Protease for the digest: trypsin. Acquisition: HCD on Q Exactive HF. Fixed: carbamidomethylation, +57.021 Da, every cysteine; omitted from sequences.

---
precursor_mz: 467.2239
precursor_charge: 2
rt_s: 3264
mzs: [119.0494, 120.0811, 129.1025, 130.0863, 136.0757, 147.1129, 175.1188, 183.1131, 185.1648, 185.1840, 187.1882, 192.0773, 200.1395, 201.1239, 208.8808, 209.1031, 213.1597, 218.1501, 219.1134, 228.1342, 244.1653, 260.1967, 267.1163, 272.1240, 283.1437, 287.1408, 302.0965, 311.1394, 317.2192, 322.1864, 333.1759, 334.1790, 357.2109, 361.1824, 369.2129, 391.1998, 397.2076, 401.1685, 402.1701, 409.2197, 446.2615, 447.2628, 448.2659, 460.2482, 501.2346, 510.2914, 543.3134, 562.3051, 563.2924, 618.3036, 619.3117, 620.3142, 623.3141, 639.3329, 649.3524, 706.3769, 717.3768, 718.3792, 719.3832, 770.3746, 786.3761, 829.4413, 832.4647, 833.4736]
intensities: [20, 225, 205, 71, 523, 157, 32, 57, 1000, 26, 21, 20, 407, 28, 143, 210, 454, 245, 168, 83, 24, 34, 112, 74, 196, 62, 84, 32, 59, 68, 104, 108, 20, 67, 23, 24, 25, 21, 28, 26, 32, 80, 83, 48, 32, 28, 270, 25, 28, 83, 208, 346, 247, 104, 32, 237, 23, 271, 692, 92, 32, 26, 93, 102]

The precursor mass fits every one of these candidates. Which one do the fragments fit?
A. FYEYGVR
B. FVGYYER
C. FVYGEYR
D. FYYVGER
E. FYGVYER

D; FYYVGER. Matched b and y ions stand at 4 for A, 2 for B, 2 for C, 6 for D and 4 for E.

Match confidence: 85%
Other candidates: YMESYLK 10%
Peak identities, taking the likeliest candidate:
136.0757	imm Y
623.3141	y5
120.0811	imm F
283.1437	a2
361.1824	y3
460.2482	y4
311.1394	b2
175.1188	y1
786.3761	y6